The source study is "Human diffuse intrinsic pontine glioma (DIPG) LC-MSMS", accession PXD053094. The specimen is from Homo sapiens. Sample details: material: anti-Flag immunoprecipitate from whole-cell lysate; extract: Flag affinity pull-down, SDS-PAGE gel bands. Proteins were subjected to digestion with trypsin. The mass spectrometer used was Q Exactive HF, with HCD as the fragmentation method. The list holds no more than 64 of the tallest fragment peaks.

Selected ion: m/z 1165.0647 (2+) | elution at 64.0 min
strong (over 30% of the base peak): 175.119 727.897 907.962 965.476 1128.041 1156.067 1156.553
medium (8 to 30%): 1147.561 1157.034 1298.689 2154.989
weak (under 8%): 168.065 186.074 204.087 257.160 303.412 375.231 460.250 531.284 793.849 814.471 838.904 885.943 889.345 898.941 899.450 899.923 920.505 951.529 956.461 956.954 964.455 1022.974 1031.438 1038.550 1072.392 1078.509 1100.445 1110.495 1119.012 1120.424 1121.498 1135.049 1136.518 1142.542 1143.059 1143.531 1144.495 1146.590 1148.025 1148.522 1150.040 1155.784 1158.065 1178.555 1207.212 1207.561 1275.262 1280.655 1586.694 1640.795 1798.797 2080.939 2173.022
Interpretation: (cam)-NIDDGTSDRPYSHALVAGIDR
Chance of being right: 0.70
Neutral mass: 2328.115 Da
Ions assigned: y1 = 175.119, a2 = 257.160, y4 = 460.250, y5 = 531.284, y13(2+) = 727.897, b14(2+) = 793.849, y8 = 814.471, y17-H2O(2+) = 898.941, y17-NH3(2+) = 899.450, b16(2+) = 899.923, y17(2+) = 907.962, y9 = 951.529, y18-H2O(2+) = 956.461, y18-NH3(2+) = 956.954, y18(2+) = 965.476, y19(2+) = 1022.974, b9 = 1031.438, y10 = 1038.550, b10-H2O = 1110.495, precursor-H2O(2+) = 1156.067, precursor-NH3(2+) = 1156.553, y12-H2O = 1280.655, y12 = 1298.689, b14 = 1586.694, b20 = 2154.989